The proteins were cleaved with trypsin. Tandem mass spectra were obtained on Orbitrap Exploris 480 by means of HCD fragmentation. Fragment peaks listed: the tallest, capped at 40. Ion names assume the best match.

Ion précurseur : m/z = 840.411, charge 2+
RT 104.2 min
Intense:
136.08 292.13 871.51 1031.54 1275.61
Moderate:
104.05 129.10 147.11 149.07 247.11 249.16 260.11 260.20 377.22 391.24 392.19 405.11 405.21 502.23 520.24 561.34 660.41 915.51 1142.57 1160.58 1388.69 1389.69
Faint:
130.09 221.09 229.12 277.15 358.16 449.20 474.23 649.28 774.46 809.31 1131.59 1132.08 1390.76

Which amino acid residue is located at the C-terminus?
That is lysine (K).

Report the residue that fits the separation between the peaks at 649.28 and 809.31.
The gap equals 160.03 and corresponds to cysteine (C) with carbamidomethylation, which has a residue mass of 160.03.

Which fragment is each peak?
147.11 y1+; 260.20 y2+; 391.24 y3+; 561.34 y5+; 660.41 y6+; 774.46 y7+; 871.51 y8+; 1031.54 y9+; 1160.58 y10+; 1275.61 y11+; 1388.69 y12+; 292.13 b3+; 405.21 b4+; 520.24 b5+; 649.28 b6+; 809.31 b7+; 129.10 y1-H2O+; 130.09 y1-NH3+; 1142.57 y10-H2O+; 502.23 b5-H2O+; 377.22 a4+; 221.09 internal GY; 229.12 internal LD; 249.16 internal YL-CO; 277.15 internal YL; 358.16 internal LDE; 405.11 internal DEC(+57.02); 449.20 internal GYLD; 104.05 imm. M; 136.08 imm. Y; 1389.69 y12+ isotope

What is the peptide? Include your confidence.
AGYLDEC(+57.02)PNVGLMLK
Confidence: 0.99